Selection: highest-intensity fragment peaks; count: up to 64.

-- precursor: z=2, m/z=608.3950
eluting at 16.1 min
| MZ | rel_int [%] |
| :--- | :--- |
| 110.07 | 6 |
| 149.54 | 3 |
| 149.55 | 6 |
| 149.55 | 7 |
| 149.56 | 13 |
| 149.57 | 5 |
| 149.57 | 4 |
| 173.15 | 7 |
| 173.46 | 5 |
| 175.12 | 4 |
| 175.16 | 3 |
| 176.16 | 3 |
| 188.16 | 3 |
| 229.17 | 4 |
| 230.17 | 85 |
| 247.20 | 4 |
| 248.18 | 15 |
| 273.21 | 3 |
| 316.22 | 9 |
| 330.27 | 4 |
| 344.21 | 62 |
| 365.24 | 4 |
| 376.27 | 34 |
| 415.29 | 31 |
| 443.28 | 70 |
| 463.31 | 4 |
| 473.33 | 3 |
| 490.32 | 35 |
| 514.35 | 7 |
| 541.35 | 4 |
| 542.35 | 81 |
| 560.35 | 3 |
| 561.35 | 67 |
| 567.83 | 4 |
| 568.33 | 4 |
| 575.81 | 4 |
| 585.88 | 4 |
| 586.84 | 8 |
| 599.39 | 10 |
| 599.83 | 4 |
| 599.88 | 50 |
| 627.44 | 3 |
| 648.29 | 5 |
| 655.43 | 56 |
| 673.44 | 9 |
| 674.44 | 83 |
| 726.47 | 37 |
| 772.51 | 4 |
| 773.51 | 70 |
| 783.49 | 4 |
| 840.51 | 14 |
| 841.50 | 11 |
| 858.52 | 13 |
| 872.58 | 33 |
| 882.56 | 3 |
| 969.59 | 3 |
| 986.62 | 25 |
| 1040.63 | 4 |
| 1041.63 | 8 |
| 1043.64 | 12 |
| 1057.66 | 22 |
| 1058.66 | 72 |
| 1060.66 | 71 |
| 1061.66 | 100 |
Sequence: (+229.16)-NVVLANK(+229.16)
Reliability: 99%
Mods: a TMT 6/10/11-plex tag on the N-terminus and a TMT 6/10/11-plex tag on K7; Molecular formula: C49[13C]8H100N12[15N]2O14; Calculated monoisotopic mass: 1214.7753 Da; Intensity explained: 62%; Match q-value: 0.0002; Source protein: Dipeptidyl peptidase 3 (CTHT_0009590, G0S0D1); Location: 660-666; Species: Chaetomium thermophilum; Precursor neutral mass: 1214.775 Da; Order not shown by the fragments: none
Annotation:
m/z 376.27: y(1)+
m/z 490.32: y(2)+
m/z 561.35: y(3)+
m/z 674.44: y(4)+
m/z 773.51: y(5)+
m/z 872.58: y(6)+
m/z 344.21: b(1)+
m/z 443.28: b(2)+
m/z 542.35: b(3)+
m/z 655.43: b(4)+
m/z 726.47: b(5)+
m/z 840.51: b(6)+
m/z 316.22: a(1)+
m/z 415.29: a(2)+
m/z 514.35: a(3)+
m/z 627.44: a(4)+
m/z 599.39: precursor-H2O++
m/z 599.88: precursor-NH3++
m/z 230.17: tag ion

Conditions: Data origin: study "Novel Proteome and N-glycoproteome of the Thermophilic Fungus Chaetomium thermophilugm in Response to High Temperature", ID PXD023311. Material from Thermochaetoides thermophila was analysed. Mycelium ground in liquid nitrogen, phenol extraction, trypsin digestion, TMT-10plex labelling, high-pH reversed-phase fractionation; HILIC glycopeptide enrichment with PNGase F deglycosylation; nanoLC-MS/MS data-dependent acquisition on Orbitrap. Conditions of this sample: strain: CGMCC 3.17990; material: mycelium; medium: CCM medium; time: 3 days growth; temperature: 30, 50 and 55 °C mixed in one TMT set; fraction: 3. Digestion: trypsin. MS instrument: Q Exactive Plus | fragmentation: HCD.